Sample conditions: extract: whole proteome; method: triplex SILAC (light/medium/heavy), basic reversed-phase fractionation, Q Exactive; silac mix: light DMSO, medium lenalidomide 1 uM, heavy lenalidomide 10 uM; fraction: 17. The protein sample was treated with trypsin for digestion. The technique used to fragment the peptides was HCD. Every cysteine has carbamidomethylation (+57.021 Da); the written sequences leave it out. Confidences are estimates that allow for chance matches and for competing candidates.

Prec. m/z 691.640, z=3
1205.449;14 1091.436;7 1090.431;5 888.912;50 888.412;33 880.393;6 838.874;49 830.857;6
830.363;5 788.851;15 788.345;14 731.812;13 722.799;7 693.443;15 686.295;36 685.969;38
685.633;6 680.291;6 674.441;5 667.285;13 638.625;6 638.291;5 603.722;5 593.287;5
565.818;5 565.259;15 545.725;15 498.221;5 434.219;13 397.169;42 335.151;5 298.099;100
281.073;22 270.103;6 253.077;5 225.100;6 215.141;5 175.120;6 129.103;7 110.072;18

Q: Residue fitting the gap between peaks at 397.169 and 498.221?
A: A gap of 101.052 fits threonine (T), residue mass 101.048.

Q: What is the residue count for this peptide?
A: The peptide has 17 residues.

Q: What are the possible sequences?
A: CHVTIEKDGGCNHMVCR
Conf.: very strong

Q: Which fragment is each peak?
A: imm. H 110.072; y1 175.120; int TI 215.141; a2 270.103; b2 298.099; y2 335.151; b3 397.169; y3 434.219; b4 498.221; y9^2+ 545.725; y4 565.259; b5-H2O 593.287; y16^3+ 638.291; y16^3+ M+1 638.625; y11^2+ 667.285; prec-H2O^3+ 685.633; prec-NH3^3+ 685.969; b12^2+ 686.295; y12-H2O^2+ 722.799; y12^2+ 731.812; y13^2+ 788.345; y13^2+ M+1 788.851; y14-NH3^2+ 830.363; y14-NH3^2+ M+1 830.857; y14^2+ 838.874; y15^2+ 888.412; y15^2+ M+1 888.912; y9 1090.431; y10 1205.449